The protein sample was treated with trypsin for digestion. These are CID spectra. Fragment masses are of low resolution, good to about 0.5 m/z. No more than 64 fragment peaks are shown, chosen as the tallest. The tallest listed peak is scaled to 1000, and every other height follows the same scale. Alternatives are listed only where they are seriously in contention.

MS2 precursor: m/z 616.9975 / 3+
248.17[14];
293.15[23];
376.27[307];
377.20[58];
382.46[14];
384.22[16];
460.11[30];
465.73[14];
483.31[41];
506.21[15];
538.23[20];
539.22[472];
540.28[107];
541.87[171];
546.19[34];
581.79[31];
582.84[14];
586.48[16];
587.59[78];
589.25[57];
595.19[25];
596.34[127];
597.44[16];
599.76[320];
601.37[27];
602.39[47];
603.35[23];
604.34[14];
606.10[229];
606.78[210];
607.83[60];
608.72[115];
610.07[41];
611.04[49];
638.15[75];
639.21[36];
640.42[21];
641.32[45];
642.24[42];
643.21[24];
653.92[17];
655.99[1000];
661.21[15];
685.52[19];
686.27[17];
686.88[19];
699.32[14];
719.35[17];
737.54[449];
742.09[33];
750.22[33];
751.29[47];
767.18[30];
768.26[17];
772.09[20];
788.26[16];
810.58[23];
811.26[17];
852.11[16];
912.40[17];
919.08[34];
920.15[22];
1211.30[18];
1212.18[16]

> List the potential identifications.
1. [+229.1629]-ANVEEFYEVYK[+229.1629] | 99%

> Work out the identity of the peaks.
b9²⁺ (655.99), y2 (539.22), b10²⁺ (737.54), y1 (376.27), b8²⁺ (606.10), b7²⁺ (541.87), y2 iso1 (540.28), y3 (638.15), y1 iso1 (377.20), parent-H2O³⁺ (611.04), y3 iso1 (639.21), y4-NH3 (750.22), y4 (767.18), b6²⁺ (460.11), y4 iso1 (768.26)